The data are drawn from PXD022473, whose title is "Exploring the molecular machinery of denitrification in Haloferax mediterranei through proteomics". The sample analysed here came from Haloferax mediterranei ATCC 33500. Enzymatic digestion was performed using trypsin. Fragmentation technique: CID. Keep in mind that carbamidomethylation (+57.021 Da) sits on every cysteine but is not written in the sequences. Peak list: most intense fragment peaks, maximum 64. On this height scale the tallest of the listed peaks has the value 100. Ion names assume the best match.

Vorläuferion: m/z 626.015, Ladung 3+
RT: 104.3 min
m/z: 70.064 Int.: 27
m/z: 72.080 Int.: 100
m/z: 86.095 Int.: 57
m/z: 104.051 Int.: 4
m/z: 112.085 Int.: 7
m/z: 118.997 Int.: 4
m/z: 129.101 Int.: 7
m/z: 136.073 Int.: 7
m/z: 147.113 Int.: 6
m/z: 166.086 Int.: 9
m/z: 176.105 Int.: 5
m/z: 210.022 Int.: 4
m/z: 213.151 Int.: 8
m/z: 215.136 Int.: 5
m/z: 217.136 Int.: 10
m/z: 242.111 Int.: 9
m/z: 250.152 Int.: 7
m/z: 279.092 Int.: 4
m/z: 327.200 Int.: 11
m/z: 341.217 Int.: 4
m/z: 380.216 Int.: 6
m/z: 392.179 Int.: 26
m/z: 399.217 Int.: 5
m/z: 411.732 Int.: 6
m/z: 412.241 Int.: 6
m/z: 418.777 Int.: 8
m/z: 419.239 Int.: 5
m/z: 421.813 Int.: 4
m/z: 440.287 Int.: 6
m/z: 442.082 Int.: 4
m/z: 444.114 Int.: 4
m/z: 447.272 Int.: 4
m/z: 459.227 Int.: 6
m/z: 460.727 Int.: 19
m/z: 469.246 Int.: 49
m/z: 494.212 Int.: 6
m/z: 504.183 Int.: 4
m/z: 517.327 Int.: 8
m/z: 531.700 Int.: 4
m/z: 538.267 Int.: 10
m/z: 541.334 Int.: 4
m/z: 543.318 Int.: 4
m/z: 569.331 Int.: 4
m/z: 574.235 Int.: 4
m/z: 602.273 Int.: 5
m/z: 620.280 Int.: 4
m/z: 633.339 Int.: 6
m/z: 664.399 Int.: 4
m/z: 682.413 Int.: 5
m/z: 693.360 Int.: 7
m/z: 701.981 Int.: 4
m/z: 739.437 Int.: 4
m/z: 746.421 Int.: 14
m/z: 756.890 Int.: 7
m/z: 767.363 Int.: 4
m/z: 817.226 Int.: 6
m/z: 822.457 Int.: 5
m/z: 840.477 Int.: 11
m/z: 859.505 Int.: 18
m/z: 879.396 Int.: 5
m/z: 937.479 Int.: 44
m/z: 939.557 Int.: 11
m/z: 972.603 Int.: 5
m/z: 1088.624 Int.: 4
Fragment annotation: imm V = 72.08; imm L/I = 86.10; y8(2+) = 469.25; y8 = 937.48; imm P = 70.06; y8-NH3(2+) = 460.73; b10 = 939.56; internal GIGV = 327.20; b9 = 840.48; y6 = 693.36; y1-H2O = 129.10; b5 = 440.29; y1 = 147.11; b7 = 682.41; a6 = 541.33; b6 = 569.33; b7-H2O = 664.40; b4 = 341.22; imm M = 104.05
Top hit: LGIGVELTGVPFNTMLSK - 0.90
Share of listed intensity explained: 56%
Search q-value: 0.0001
Order not shown by the fragments: L1-G4, T8-G9, P11-F12, N13-S17